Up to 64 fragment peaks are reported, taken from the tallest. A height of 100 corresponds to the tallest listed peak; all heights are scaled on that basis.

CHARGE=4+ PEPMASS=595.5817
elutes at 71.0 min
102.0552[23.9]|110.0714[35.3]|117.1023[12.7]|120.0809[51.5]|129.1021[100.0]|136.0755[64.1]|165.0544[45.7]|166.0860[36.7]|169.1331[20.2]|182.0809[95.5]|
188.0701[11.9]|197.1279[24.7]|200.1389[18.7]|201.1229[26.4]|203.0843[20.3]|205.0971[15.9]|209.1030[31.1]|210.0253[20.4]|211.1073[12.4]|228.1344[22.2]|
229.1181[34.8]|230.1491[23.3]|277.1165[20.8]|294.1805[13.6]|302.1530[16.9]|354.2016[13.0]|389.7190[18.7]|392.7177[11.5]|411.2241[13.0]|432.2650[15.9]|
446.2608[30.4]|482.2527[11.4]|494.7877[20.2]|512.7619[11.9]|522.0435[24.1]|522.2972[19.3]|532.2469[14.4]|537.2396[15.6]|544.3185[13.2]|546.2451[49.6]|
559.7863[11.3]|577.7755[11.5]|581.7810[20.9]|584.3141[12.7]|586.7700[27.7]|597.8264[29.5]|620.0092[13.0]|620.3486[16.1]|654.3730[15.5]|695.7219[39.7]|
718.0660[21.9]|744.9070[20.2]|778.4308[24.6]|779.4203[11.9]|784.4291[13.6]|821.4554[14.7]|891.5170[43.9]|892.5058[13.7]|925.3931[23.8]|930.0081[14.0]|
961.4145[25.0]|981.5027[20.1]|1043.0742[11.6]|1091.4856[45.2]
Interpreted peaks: 182.0809 is y1 +Y, 821.4554 is y7, 411.2241 is y7++, 744.9070 is y13++, 930.0081 is y17++, 620.3486 is y17+++, 718.0660 is y19+++ +HR, 228.1344 is b2 +VQ, 354.2016 is b6++, 778.4308 is b7 +A, 389.7190 is b7++, 891.5170 is b8 +L, 446.2608 is b8++, 494.7877 is b9++ +P, 544.3185 is b10++ +V, 1043.0742 is b19++, 695.7219 is b19+++, 211.1073 is b2-NH3, 200.1389 is a2, 102.0552 is imm(E), 110.0714 is imm(H), 136.0755 is imm(Y)
Proposed sequence: VQHRVSALPVVDEKGRVVDIY (0.99)
Formula: C106H175N31O31
Theoretical neutral mass: 2378.3070 Da
Mass error: -3.9 ppm
Backbone bonds with an ion: 10 of 20
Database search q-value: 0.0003
Organism: Homo sapiens
Neutral mass: 2378.298 Da
Residues whose order the peaks leave open: V1-Q2, H3-R4, V5-S6, V11-K14, G15-D19

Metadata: The material is from Homo sapiens. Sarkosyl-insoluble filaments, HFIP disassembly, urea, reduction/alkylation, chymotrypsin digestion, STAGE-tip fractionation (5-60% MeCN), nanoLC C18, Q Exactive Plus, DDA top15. The digestion used chymotrypsin. The instrument was Q Exactive Plus, and the fragmentation method was HCD.